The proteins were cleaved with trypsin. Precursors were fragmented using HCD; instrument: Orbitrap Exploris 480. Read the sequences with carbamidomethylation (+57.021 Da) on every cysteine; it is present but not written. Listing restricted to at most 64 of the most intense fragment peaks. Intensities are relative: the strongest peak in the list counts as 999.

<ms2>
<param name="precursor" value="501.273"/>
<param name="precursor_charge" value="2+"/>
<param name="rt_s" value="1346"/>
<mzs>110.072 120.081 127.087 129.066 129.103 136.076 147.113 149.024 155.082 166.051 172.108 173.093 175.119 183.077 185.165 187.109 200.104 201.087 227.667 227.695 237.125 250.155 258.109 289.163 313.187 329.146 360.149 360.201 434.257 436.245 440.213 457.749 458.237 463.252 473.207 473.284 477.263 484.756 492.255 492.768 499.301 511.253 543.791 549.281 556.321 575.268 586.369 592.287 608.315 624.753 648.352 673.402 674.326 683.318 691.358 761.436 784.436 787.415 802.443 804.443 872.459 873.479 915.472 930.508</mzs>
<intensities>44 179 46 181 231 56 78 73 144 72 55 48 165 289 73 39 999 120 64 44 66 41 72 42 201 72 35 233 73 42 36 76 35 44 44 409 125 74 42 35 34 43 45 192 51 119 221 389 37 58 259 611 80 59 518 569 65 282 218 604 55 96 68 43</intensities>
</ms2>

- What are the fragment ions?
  [(175.119, "y1+"), (289.163, "y2+"), (360.201, "y3+"), (473.284, "y4+"), (586.369, "y5+"), (673.402, "y6+"), (802.443, "y7+"), (873.479, "y8+"), (930.508, "y9+"), (129.066, "b2+"), (200.104, "b3+"), (329.146, "b4+"), (784.436, "y7-H2O+"), (511.253, "b6-H2O+"), (172.108, "a3+"), (258.109, "int GAE")]

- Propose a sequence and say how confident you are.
  AGAESILANR (0.99)

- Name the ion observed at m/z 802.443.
  mz=802.443; ion=y7+; description=the last 7 residues (ESILANR), charge 1+